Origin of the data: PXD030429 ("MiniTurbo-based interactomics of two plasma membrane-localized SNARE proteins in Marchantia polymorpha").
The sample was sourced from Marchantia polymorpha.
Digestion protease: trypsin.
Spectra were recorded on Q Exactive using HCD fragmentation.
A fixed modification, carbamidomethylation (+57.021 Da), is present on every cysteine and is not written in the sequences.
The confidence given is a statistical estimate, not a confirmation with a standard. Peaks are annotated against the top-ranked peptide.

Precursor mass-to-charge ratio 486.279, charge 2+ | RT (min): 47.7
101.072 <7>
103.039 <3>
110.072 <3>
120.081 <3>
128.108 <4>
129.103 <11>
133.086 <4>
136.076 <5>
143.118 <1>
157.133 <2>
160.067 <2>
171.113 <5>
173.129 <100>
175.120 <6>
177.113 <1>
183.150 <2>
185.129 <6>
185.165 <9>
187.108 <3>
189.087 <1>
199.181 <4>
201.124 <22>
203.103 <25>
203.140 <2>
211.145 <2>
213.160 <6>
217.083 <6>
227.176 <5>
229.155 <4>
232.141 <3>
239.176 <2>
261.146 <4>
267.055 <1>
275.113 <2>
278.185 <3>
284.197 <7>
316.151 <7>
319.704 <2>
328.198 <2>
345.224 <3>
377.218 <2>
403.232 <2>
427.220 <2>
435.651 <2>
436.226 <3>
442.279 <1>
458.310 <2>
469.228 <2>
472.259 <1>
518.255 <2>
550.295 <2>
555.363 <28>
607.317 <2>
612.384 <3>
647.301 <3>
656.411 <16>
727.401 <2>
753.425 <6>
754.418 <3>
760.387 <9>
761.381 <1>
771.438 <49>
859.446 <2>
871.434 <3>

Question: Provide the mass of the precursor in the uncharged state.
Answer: 970.543 Da. Working: subtract the proton mass 1.00728 from the m/z, then multiply by 2.

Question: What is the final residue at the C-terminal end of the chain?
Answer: Arginine, written R.

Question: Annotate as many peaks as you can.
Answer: 173.129 is a2 | 771.438 is y7 | 555.363 is y5 | 201.124 is b2 | 656.411 is y6 | 284.197 is ILG internal | 316.151 is b3 | 217.083 is DT internal | 175.120 is y1 | 753.425 is y7-H2O | 171.113 is LG internal | 227.176 is IL internal | 199.181 is IL-CO internal | 345.224 is y3 | 754.418 is y7-NH3 | 278.185 is y5²⁺ | 232.141 is y2 | 377.218 is y7-H2O²⁺ | 183.150 is PI-CO internal | 328.198 is y3-NH3 | 319.704 is y6-H2O²⁺ | 458.310 is y4 | 211.145 is PI internal | 427.220 is DTPI internal | 189.087 is DT-CO internal | 143.118 is LG-CO internal

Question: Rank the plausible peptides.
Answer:
1) TVDTPILGR [99%]

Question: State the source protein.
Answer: (S)-2-hydroxy-acid oxidase (Mp_1g01210, A0AAF6AK88), residues 160 to 168 (other genes whose proteins hold it: 1).

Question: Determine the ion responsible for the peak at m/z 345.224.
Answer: m/z 345.224 is assigned as y3, that is, the last 3 residues (LGR), charge 1+.

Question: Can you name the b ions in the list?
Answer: b2 and b3.

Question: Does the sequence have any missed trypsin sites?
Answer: Missed cleavages: none.